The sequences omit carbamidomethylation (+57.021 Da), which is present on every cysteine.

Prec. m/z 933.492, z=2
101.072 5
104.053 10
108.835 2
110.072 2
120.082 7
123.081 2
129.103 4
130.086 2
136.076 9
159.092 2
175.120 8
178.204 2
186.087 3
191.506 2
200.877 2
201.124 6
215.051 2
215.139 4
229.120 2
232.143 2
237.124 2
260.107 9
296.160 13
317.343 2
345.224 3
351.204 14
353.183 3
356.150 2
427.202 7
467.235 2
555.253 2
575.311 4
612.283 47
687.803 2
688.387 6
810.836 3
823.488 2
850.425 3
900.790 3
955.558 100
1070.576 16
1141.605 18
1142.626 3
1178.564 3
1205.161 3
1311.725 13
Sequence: [-17.0265]-QAIMQGLADPGLLTELGR - confident, 99%
PTMs: cyclisation to pyroglutamate on the N-terminus
Formula: C81H136N22O26S
Share of listed intensity explained: 75%
Cleavages seen: 12 of 17
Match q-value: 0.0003
Protein match: Tetratricopeptide repeat protein (Tb10.70.5350, Q38C06)
Order not shown by the fragments: Q1-I3, P10-L12, T14-E15
Peak labels: 101.072: immonium Q, 104.053: immonium M, 175.120: y1, 186.087: internal QG, 215.139: internal LT, 232.143: y2, 260.107: internal MQ, 296.160: b3, 345.224: y3, 427.202: b4, 555.253: b5, 575.311: y5, 612.283: b6, 688.387: y6, 955.558: y9, 1070.576: y10, 1141.605: y11, 1178.564: b12, 1311.725: y13

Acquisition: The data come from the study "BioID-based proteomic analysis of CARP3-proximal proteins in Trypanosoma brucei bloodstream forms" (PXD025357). Taxon: Trypanosoma brucei. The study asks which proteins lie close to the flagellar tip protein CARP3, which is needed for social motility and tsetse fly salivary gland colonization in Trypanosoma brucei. Experimental condition: material: cells; time: bloodstream form. For digestion, trypsin was used. MS instrument: Q Exactive. The software merged each recognised isotope cluster into one peak at charge 1.